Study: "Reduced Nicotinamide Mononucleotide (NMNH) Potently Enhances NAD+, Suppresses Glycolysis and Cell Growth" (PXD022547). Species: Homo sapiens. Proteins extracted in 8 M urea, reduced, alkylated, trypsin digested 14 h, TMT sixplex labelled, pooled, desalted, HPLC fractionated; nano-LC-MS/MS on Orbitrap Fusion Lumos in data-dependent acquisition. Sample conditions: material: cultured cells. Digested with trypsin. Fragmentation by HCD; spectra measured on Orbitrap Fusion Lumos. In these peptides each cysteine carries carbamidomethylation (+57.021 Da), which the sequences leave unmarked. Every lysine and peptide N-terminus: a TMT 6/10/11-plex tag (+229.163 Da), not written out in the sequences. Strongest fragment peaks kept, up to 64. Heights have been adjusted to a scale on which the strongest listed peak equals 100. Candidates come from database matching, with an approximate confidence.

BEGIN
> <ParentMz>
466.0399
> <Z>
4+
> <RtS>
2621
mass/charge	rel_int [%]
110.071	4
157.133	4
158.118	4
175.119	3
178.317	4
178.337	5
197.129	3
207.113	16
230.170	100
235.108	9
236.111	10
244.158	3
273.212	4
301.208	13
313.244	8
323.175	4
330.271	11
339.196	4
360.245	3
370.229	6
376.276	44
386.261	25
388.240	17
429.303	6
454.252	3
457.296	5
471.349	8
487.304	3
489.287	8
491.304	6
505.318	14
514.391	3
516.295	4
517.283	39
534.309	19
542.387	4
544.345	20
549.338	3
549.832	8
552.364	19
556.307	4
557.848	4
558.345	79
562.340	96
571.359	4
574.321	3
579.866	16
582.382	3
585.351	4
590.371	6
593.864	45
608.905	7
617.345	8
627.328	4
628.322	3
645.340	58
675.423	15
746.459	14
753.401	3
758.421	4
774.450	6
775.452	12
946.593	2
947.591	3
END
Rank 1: ASEQLKALGEK
Estimated confidence: very high
Also possible: none close
Mods: only the fixed ones; Molecular formula: C74[13C]12H148N17[15N]3O24; Theoretical neutral mass: 1860.1289 Da; Mass error: +0.9 ppm; Intensity explained: 72%; Cleavages seen: 10 of 10; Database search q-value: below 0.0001; Species: Bos taurus; Observed mass: 1860.130 Da; Order taken from the database: none
Marked peaks: 230.170 [whole tag]; 244.158 [y2-H2O^2]; 273.212 [a1]; 301.208 [b1]; 360.245 [a2]; 370.229 [b2-H2O]; 376.276 [y1]; 388.240 [b2]; 429.303 [int(KA)]; 471.349 [int(LK)]; 487.304 [y2-H2O]; 489.287 [a3]; 505.318 [y2]; 517.283 [b3]; 542.387 [int(LKA)]; 549.338 [b6-H2O^2]; 549.832 [b6-NH3^2]; 552.364 [y6^2]; 558.345 [b6^2]; 562.340 [y3]; 585.351 [b7-NH3^2]; 593.864 [b7^2]; 608.905 [y7^2]; 617.345 [a4]; 627.328 [b4-H2O]; 645.340 [b4]; 675.423 [y4]; 746.459 [y5]; 758.421 [b5]